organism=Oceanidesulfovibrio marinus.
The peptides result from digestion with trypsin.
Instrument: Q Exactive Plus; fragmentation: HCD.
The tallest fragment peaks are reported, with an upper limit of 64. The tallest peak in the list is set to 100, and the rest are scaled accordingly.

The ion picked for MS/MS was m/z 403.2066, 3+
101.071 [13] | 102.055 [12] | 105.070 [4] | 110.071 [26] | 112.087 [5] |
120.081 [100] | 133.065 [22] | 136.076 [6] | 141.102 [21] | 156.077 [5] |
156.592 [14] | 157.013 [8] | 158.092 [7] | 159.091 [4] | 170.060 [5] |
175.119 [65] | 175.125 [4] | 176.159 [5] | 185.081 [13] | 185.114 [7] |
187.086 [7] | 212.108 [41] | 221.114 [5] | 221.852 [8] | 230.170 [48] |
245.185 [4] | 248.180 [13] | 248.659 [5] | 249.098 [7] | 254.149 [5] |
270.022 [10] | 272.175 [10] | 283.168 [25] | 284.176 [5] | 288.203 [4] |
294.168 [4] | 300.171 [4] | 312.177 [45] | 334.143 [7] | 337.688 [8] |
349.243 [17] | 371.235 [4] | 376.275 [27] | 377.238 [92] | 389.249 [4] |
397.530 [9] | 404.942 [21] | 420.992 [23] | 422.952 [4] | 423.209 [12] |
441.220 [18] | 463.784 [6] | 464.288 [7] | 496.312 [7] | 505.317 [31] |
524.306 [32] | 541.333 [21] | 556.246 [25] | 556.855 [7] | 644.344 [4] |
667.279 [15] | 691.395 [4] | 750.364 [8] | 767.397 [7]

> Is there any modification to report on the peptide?
Yes, it is modified: a TMT 6/10/11-plex tag on the N-terminus.

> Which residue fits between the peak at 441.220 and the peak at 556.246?
The step is 115.026; aspartate (D) has residue mass 115.027 and matches it.

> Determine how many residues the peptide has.
Residue count: 7.

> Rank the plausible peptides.
  [TMT6plex]-FFQDEHR, 99%

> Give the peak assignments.
101.071 [immonium Q], 102.055 [immonium E], 110.071 [immonium H], 112.087 [immonium R-NH3], 120.081 [immonium F], 156.592 [y2++], 158.092 [y1-NH3], 175.119 [y1], 212.108 [y3-H2O++], 221.114 [y3++], 230.170 [cleaved tag], 294.168 [y2-H2O], 312.177 [y2], 334.143 [y5-NH3++], 349.243 [a1], 377.238 [b1], 397.530 [precursor-NH3+++], 423.209 [y3-H2O], 441.220 [y3], 496.312 [a2], 524.306 [b2], 556.246 [y4], 667.279 [y5-NH3], 750.364 [b4-NH3], 767.397 [b4]

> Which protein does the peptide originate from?
Cell shape-determining protein MreB (mreB, A0A6P1ZIH9), residues 197 to 203.